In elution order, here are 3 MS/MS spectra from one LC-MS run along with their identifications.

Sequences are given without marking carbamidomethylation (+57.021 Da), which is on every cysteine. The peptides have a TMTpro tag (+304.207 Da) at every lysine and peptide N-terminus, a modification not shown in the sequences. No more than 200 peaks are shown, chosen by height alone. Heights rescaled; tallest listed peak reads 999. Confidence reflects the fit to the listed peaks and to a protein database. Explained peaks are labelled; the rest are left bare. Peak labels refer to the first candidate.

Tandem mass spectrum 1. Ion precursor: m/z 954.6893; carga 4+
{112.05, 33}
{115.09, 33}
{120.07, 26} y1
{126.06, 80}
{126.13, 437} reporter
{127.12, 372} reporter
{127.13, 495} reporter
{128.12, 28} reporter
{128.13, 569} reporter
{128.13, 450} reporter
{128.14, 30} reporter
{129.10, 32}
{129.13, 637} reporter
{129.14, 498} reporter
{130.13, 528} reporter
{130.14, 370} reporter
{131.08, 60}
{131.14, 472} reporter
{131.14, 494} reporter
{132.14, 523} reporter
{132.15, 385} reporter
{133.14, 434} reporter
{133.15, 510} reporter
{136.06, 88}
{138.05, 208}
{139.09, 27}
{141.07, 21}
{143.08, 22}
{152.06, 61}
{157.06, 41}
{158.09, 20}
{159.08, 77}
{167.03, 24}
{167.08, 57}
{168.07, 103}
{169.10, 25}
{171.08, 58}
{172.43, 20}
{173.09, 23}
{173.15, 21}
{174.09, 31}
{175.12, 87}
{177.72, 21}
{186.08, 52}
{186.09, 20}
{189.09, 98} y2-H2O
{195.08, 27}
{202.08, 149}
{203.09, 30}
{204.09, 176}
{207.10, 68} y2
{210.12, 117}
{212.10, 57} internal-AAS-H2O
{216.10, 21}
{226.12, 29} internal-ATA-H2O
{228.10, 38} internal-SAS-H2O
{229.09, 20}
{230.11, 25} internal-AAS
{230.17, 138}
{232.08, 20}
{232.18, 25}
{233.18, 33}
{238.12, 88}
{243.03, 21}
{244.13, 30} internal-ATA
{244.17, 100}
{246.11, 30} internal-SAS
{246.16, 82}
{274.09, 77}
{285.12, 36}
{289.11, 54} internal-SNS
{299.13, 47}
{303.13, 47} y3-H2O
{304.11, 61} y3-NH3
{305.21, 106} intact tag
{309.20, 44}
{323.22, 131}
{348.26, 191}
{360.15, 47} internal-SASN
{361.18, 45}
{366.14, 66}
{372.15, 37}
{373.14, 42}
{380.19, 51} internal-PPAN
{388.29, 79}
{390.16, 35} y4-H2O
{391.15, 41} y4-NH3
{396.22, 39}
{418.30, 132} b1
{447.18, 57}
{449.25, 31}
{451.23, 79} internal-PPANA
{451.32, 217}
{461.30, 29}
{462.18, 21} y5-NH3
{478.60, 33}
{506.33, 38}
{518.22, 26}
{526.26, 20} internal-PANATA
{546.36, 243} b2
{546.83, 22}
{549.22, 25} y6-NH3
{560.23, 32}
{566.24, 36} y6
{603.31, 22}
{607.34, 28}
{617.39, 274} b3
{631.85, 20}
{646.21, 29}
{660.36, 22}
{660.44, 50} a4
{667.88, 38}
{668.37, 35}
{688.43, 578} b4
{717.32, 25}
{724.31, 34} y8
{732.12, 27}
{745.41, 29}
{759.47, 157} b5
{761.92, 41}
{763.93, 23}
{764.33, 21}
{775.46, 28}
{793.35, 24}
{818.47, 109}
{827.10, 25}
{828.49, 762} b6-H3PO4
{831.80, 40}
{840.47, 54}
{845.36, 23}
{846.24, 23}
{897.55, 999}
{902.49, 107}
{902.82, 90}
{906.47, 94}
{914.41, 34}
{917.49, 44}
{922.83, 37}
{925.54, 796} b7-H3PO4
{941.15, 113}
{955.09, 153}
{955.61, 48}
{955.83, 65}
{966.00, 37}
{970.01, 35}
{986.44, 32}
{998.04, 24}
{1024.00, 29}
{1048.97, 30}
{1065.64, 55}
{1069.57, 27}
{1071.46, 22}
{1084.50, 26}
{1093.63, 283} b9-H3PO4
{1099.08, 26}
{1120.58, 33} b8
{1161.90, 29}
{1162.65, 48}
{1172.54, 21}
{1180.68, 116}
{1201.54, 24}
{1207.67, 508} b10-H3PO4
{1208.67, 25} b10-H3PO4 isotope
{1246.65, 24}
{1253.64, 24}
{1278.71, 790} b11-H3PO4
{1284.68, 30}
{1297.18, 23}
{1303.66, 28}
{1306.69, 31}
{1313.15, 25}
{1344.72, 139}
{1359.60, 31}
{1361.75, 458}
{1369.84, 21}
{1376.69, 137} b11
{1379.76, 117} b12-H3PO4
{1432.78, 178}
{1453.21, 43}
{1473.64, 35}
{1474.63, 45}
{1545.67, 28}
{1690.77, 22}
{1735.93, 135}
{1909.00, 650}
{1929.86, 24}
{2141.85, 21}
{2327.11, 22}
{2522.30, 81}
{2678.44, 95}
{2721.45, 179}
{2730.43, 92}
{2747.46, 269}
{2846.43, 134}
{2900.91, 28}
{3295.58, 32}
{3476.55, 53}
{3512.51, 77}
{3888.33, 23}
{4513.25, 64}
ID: IQAAAS[+79.9663]PPANATAASDTNAGDRGQTNNAASASASNST, fairly high
Intensity explained: 57% | Bond coverage: 11 of 36 | Species: Rattus norvegicus | Neutral mass: 3814.728 Da

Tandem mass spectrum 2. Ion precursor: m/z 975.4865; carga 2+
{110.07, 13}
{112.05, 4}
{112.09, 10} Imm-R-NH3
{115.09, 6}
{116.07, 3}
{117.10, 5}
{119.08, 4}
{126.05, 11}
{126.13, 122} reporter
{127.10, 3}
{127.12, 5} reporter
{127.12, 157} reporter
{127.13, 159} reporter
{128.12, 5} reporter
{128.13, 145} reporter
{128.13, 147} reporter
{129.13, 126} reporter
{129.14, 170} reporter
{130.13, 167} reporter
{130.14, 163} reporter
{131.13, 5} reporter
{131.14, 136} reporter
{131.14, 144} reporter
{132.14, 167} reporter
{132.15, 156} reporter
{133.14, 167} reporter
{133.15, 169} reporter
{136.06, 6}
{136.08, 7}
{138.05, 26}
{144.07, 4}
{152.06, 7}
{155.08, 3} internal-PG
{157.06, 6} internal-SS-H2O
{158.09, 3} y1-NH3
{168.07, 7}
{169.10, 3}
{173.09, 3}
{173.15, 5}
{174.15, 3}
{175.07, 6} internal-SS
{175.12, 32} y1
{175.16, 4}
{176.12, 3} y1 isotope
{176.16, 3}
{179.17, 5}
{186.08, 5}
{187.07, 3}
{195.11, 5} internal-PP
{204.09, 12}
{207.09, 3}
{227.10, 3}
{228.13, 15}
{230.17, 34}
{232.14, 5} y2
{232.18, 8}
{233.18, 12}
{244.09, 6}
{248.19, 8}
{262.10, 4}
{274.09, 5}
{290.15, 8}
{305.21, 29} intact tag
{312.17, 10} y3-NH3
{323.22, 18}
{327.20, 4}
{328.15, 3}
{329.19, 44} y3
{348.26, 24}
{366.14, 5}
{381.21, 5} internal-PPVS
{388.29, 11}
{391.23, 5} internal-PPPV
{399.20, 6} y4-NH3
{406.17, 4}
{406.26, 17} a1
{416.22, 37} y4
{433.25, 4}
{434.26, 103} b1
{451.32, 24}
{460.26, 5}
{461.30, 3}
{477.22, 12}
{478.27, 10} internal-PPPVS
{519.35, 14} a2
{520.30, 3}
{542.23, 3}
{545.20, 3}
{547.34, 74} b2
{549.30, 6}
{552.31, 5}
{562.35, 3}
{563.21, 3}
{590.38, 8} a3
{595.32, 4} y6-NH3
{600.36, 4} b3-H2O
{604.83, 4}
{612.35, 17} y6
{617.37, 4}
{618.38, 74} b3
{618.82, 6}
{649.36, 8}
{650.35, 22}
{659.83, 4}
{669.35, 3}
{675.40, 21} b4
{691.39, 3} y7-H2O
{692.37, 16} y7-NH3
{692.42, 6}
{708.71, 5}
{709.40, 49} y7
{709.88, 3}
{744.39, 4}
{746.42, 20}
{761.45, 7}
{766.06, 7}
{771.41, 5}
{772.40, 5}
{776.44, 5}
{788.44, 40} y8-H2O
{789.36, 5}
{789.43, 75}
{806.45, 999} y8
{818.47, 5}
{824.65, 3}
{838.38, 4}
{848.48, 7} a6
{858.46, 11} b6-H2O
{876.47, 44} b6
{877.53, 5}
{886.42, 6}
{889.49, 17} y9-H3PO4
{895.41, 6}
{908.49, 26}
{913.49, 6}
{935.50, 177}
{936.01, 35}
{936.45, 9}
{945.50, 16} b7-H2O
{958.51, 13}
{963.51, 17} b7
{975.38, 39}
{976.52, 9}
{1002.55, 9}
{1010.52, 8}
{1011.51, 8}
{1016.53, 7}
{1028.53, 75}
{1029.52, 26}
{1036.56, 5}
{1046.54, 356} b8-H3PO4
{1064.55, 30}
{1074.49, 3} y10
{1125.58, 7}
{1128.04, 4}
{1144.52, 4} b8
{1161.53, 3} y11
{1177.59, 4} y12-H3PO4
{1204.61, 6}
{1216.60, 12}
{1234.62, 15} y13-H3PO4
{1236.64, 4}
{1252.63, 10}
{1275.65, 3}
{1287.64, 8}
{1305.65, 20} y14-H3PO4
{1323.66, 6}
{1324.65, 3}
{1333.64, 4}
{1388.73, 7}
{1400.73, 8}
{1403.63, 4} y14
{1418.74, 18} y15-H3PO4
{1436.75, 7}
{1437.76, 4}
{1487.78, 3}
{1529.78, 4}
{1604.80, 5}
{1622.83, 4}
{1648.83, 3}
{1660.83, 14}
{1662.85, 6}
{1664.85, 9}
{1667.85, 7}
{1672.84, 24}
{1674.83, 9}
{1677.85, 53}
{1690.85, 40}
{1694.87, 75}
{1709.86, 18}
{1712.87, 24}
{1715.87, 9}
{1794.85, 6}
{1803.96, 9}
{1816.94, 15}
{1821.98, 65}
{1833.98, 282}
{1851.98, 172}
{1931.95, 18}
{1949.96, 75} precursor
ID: ELAGNSST[+79.9663]PPPVSPGR, high
Intensity explained: 69% | Bond coverage: 14 of 15 | Neutral mass: 1948.958 Da

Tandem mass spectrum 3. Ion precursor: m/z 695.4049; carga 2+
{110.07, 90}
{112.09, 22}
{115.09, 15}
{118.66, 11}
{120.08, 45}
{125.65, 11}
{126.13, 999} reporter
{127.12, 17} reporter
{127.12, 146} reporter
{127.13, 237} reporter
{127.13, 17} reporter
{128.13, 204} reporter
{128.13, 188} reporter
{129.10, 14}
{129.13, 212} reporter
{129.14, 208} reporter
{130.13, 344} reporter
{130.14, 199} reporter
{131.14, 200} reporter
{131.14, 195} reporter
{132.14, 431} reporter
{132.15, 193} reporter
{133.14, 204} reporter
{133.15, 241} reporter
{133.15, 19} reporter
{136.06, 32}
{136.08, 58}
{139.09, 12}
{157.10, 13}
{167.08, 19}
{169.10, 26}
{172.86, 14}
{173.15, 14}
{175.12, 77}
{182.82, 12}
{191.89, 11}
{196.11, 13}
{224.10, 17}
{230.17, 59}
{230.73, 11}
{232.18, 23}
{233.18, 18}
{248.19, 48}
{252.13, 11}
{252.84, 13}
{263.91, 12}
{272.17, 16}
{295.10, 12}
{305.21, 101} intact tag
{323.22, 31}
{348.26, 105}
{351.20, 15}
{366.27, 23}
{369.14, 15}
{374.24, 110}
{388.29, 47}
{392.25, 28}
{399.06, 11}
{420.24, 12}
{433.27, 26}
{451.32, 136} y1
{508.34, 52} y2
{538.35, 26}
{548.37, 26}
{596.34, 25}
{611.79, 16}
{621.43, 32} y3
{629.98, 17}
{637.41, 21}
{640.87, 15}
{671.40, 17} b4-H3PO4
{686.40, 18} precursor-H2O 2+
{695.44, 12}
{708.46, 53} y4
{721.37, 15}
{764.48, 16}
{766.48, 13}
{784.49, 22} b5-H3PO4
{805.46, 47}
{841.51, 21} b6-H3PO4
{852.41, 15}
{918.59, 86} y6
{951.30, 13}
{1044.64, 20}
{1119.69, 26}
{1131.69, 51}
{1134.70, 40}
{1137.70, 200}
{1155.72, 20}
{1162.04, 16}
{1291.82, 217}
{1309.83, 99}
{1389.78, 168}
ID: S[+79.9663]PLSLGK, high
Intensity explained: 68% | Bond coverage: 5 of 6 | Species: Rattus norvegicus | Neutral mass: 1388.795 Da

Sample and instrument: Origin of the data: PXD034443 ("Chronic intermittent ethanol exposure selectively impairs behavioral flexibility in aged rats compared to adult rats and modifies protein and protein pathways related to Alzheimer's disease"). The origin of the sample is Rattus norvegicus. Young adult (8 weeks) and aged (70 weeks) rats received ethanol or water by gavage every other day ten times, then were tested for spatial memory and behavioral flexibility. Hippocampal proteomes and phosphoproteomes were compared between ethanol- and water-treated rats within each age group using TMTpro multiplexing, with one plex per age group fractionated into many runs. Protease for the digest: trypsin. Run on Q Exactive HF.